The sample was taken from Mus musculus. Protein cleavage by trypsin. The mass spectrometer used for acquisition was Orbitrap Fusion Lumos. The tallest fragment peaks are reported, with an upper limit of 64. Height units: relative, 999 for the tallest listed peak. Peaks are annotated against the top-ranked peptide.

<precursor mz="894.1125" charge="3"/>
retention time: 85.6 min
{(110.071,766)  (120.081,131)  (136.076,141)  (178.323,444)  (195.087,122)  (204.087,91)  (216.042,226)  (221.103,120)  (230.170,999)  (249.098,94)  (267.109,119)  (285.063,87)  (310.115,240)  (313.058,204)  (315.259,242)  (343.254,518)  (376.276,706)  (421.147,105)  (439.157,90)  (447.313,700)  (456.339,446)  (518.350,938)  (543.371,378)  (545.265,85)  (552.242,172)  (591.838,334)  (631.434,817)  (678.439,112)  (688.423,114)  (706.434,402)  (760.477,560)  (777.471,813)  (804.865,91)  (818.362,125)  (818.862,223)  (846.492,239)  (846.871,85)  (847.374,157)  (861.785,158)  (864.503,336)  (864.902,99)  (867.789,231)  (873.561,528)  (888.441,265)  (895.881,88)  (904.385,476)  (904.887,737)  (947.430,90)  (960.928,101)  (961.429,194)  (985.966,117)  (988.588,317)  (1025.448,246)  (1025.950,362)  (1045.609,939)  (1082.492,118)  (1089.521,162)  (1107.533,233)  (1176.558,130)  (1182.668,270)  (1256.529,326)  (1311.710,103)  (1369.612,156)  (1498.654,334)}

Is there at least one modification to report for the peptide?
Yes, record a TMT 6/10/11-plex tag on the N-terminus, phosphorylation on Y7, methylthio (MMTS) blocking on C8 and a TMT 6/10/11-plex tag on K19.

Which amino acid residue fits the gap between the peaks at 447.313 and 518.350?
The residue matching the gap of 71.037 is alanine (A), residue mass 71.037.

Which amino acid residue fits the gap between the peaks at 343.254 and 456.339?
The gap equals 113.085 and corresponds to leucine or isoleucine (L/I), which has a residue mass of 113.084.

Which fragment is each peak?
376.276 → y1
447.313 → y2
518.350 → y3
631.434 → y4
760.477 → y5
873.561 → y6
988.588 → y7
1045.609 → y8
1182.668 → y9
591.838 → y9^2
1311.710 → y10
343.254 → b1
456.339 → b2
543.371 → b3
706.434 → b4
777.471 → b5
864.503 → b6
1107.533 → b7
1256.529 → b8
1369.612 → b9
1498.654 → b10
818.362 → b11^2
846.871 → b12^2
904.385 → b13^2
960.928 → b14^2
1025.448 → b15^2
688.423 → b4-H2O
846.492 → b6-H2O
1089.521 → b7-H2O
315.259 → a1
678.439 → a4
888.441 → precursor-NH3^3
195.087 → int(HG)
249.098 → int(EH-H2O)
267.109 → int(EH)
310.115 → int(HGD)
439.157 → int(EHGD)
110.071 → immonium H
136.076 → immonium Y
216.042 → immonium Y(ph)
230.170 → cleaved tag
818.862 → b11^2+i
847.374 → b12^2+i
904.887 → b13^2+i
961.429 → b14^2+i
1025.950 → b15^2+i

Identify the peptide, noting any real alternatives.
(+229.16)-LLSYASY(+79.97)C(+45.99)IEHGDLELAAK(+229.16)
Confidence: near certain, 99%

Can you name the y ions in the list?
y1, y2, y3, y4, y5, y6, y7, y8, y9 and y10.

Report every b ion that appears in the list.
b1, b2, b3, b4, b5, b6, b7, b8, b9, b10, b11, b12, b13, b14 and b15.